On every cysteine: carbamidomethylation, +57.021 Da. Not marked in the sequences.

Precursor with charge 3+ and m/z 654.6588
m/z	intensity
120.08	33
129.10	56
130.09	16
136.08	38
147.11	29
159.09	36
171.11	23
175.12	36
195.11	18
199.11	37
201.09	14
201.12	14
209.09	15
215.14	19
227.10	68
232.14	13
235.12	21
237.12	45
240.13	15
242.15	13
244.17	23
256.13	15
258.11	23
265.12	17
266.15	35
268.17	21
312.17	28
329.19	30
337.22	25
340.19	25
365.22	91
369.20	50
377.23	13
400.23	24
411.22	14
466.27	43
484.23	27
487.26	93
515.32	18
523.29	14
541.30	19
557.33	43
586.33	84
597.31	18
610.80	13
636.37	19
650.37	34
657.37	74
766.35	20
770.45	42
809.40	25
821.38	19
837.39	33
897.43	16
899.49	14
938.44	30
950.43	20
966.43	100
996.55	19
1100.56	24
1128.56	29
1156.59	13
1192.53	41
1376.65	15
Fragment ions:
- y1, 175.12
- y2, 232.14
- y3, 329.19
- y4, 400.23
- y5, 487.26
- y6, 586.33
- y7, 657.37
- y8, 770.45
- y9, 899.49
- y10, 996.55
- b6, 766.35
- b7, 837.39
- b8, 966.43
- b10, 1192.53
- b12, 1376.65
- y3-NH3, 312.17
- a7, 809.40
- a8, 938.44
- int(SAP), 256.13
- int(GAE), 258.11
- int(PEL), 340.19
- int(PELA), 411.22
- imm. F, 120.08
Best candidate: FREEFGAEPELAVSAPGR (high)
Calculated mass: 1960.9643 Da
Precursor error: -4.9 ppm
Share of listed intensity explained: 42%
Species: Homo sapiens
Measured neutral mass: 1960.955 Da
Residues whose order the peaks leave open: F1-G6

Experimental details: Organism: Homo sapiens. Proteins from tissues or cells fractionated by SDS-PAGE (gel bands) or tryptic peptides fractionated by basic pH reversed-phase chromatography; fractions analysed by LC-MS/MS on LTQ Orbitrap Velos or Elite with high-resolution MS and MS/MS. Experimental condition: clinical group: histologically normal; time: fetal; material: liver; extract: basic reversed-phase peptide fractionation; method: basic reversed-phase fractionation, LTQ Orbitrap Elite; fraction: 13. Peptides were fragmented with HCD.